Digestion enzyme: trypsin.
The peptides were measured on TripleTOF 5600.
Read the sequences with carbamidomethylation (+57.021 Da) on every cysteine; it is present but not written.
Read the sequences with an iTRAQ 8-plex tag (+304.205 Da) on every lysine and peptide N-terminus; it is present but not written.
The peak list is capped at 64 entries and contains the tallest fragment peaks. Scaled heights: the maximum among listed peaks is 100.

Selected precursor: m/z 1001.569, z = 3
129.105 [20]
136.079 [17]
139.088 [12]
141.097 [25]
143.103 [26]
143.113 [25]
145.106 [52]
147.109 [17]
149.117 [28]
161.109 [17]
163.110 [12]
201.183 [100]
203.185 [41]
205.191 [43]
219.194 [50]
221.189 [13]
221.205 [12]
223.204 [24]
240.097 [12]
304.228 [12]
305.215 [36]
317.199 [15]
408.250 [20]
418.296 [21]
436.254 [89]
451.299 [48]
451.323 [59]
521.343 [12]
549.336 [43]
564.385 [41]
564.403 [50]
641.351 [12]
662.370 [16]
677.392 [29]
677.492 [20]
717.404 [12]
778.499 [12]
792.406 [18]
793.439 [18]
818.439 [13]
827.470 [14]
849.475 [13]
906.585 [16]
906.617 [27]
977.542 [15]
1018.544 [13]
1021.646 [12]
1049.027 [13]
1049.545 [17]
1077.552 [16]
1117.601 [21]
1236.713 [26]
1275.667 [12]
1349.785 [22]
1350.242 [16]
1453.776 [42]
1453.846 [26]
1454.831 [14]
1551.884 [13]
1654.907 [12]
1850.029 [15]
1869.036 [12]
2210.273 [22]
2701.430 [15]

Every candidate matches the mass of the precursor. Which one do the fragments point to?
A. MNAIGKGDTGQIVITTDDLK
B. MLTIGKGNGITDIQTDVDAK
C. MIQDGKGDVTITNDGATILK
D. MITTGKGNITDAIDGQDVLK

C, i.e. MIQDGKGDVTITNDGATILK. Matching b and y ions: 3 for A, 3 for B, 12 for C and 5 for D.

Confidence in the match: confident, 99%
Ion assignments:
305.215 → intact tag
408.250 → a1
436.254 → b1
451.323 → y1
521.343 → a2
549.336 → b2
564.403 → y2
677.392 → b3
677.492 → y3
717.404 → y11-NH3²⁺
818.439 → b10-H2O²⁺
827.470 → b10²⁺
906.585 → y6
1077.552 → b15²⁺
1236.713 → y9
1349.785 → y10
1453.776 → b8
1850.029 → b12-H2O